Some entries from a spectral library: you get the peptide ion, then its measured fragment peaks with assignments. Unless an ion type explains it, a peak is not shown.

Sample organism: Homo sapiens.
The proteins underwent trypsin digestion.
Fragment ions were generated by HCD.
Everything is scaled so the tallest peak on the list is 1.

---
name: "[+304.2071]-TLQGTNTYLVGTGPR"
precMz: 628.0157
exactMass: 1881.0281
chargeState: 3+
mz_array: [136.075,141.065,159.076,175.118,198.087,216.097,255.145,305.215,312.166,329.193,406.263,412.229,430.240,469.250,470.230,487.261,491.353,501.335,519.346,568.318,586.329,619.409,647.404,681.401,699.412,704.426,777.480,787.463,805.473,844.468,862.475,919.514,963.523,1002.551,1020.566,1059.555,1077.564]
intensity_array: [0.809,0.088,0.084,0.198,0.187,0.264,0.177,0.148,0.237,0.166,0.604,0.231,0.106,0.149,0.080,0.950,0.112,0.100,0.890,0.181,1.000,0.104,0.697,0.161,0.992,0.496,0.092,0.161,0.365,0.098,0.543,0.182,0.240,0.179,0.128,0.104,0.186]
ion: ["imm Y","internal GT-H2O","internal GT","y1","internal TN-H2O","internal TN","y2-NH3","whole tag","y3-NH3","y3","b1","y4-H2O","y4","y5-H2O","y5-NH3","y5","a2","b2-H2O","b2","y6-H2O","y6","a3","b3","y7-H2O","y7","b4","a5","b5-H2O","b5","y8-H2O","y8","b6","y9","b7-H2O","b7","y10-H2O","y10"]
Confidence: high

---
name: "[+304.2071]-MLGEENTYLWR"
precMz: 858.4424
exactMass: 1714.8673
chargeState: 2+
mz_array: [136.075,158.092,159.091,175.118,305.215,344.170,361.197,408.261,436.255,474.282,549.338,606.362,637.343,735.401,738.389,835.407,852.432,864.445,978.486,981.475,1061.517,1079.533,1167.538,1242.595,1280.621,1355.679]
intensity_array: [0.619,0.147,0.361,1.000,0.352,0.314,0.237,0.278,0.668,0.159,0.245,0.121,0.239,0.335,0.150,0.168,0.492,0.347,0.233,0.414,0.169,0.304,0.457,0.189,0.484,0.119]
ion: ["imm Y","y1-NH3","imm W","y1","whole tag","y2-NH3","y2","a1","b1","y3","b2","b3","y4","b4","y5","y6-NH3","y6","b5","b6","y7","b7-H2O","b7","y9","b8","y10","b9"]
Confidence: high

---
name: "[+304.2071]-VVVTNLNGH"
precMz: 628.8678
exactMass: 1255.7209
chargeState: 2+
mz_array: [110.071,156.076,195.087,200.139,213.098,216.098,228.134,305.215,309.130,310.114,327.140,376.288,404.283,423.198,440.223,475.356,503.351,537.239,554.266,574.424,602.419,620.353,638.287,655.312,685.456,703.467,737.355,789.513,799.499,817.509,836.426,902.597,930.594,1044.637]
intensity_array: [0.803,1.000,0.132,0.022,0.487,0.060,0.027,0.082,0.025,0.122,0.148,0.117,0.414,0.057,0.043,0.029,0.539,0.042,0.034,0.037,0.442,0.087,0.070,0.051,0.107,0.226,0.031,0.072,0.094,0.421,0.026,0.039,0.098,0.055]
ion: ["imm H","y1","y2-H2O","internal NL-CO","y2","internal TN","internal NL","whole tag","y3-H2O","y3-NH3","y3","a1","b1","y4-NH3","y4","a2","b2","y5-NH3","y5","a3","b3","precursor-NH3^2","y6-NH3","y6","b4-H2O","b4","y7-NH3","a5","b5-H2O","b5","y8-NH3","a6","b6","b7"]
Confidence: high

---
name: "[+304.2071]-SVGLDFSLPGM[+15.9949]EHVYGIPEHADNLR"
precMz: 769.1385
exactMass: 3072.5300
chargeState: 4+
mz_array: [110.071,120.080,136.075,143.118,171.112,175.119,217.097,235.107,267.108,286.139,302.116,305.215,363.188,392.247,402.245,431.159,476.233,491.316,517.272,548.336,568.216,588.308,633.426,661.421,667.285,725.367,760.877,776.447,854.409,923.515,934.437,935.446,943.958,944.460,951.461,975.958,976.457,992.537,1010.547,1064.545,1121.564,1123.620,1284.629,1383.695,1384.699]
intensity_array: [0.382,1.000,0.099,0.059,0.045,0.127,0.062,0.123,0.058,0.087,0.063,0.048,0.156,0.152,0.209,0.063,0.184,0.201,0.088,0.488,0.137,0.216,0.071,0.324,0.113,0.236,0.054,0.941,0.064,0.129,0.052,0.052,0.155,0.252,0.746,0.089,0.169,0.264,0.227,0.052,0.231,0.069,0.363,0.127,0.130]
ion: ["imm H","imm F","imm Y","internal GL-CO","internal GL","y1","internal FS-H2O","internal FS","internal EH","internal GLD","internal PGM[+15.9949]","whole tag","y6^2","b1","y3","internal PGM[+15.9949]E","y8^2","b2","y4","b3","internal PGM[+15.9949]EH","y5","a4","b4","internal PGM[+15.9949]EHV","y6","y13^2","b5","y7","b6","y8-NH3","y8-NH3+i","y17-CH4SO^2","y17-CH4SO^2+i","y8","y17^2","y17^2+i","b7-H2O","b7","y9","y10","b8","y11","y12","y12+i"]
Confidence: fairly high
Other candidates: [+304.2071]-SVGLDFSLP[+15.9949]GMEHVYGIPEHADNLR (very low)